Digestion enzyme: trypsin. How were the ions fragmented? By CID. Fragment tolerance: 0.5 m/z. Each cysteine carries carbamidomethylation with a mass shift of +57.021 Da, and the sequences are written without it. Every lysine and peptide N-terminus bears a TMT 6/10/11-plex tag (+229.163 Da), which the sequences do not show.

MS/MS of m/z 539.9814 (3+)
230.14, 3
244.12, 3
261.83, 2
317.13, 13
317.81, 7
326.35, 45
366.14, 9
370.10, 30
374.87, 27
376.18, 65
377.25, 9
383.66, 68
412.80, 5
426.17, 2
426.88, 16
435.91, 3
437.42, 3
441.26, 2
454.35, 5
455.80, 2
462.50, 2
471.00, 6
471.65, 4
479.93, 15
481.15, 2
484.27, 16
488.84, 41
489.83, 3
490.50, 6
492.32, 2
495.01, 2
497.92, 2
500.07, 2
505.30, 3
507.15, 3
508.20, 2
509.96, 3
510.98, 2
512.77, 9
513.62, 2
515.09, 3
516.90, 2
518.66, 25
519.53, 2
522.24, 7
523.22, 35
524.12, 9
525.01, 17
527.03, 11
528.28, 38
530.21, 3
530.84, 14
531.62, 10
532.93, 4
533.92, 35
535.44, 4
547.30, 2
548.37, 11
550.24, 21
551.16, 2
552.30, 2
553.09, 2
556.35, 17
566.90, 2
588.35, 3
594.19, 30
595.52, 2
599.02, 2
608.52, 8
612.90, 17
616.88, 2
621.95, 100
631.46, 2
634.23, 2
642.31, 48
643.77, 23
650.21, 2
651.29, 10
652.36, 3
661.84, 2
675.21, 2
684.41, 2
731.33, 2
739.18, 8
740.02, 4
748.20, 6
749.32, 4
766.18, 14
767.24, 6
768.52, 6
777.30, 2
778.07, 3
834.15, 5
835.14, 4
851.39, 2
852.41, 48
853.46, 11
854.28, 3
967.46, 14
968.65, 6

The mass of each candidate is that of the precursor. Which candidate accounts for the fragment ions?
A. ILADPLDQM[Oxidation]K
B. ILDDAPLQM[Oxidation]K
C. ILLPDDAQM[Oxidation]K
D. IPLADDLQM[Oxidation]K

A, which is ILADPLDQM[Oxidation]K. Tally of matched b and y ions: 13 for A, 8 for B, 7 for C and 11 for D.

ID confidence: very strong, 99%
Peak assignments: 326.35 (y3++), 370.10 (b5++), 376.18 (y1), 377.25 (y1 M+1), 383.66 (y4++), 426.88 (b6++), 484.27 (b7++), 488.84 (y6++), 523.22 (y2), 524.12 (y2 M+1), 533.92 (precursor-H2O+++), 548.37 (b8++), 612.90 (b9-H2O++), 621.95 (b9++), 634.23 (y3-NH3), 642.31 (b4), 651.29 (y3), 652.36 (y3 M+1), 766.18 (y4), 767.24 (y4 M+1), 852.41 (b6), 853.46 (b6 M+1), 967.46 (b7), 968.65 (b7 M+1)